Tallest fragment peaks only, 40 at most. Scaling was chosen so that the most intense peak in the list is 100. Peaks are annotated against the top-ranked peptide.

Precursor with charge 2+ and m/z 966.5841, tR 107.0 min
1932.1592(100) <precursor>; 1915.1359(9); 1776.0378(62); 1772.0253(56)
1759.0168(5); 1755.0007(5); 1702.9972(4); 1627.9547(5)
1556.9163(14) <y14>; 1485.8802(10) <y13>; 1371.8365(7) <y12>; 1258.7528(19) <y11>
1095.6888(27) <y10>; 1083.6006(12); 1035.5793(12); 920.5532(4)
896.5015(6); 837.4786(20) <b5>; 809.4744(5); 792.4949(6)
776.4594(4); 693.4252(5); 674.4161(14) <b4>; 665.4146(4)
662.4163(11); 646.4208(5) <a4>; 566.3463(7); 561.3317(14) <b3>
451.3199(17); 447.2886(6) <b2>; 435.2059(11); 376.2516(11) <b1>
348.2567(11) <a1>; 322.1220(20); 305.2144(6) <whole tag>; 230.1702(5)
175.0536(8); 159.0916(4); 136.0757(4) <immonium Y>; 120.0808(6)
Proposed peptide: [TMTpro]-AANIYPLSLLLNLGR (90%)
Chemical formula: C83[13C]7H151N21[15N]2O23
Explained intensity: 48%
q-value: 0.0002
From protein: Sodium/hydrogen exchanger 6 (Slc9a6, D3ZJ86)

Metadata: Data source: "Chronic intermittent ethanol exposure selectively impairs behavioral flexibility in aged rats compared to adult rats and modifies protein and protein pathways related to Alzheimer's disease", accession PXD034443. The sample under study is from Rattus norvegicus. Experimental condition: material: hippocampus; time: young adult (8 weeks old at start); tmt mix: ethanol gavage and water gavage rats; fraction: 9. Cleaved with trypsin. Instrument of acquisition: Q Exactive HF.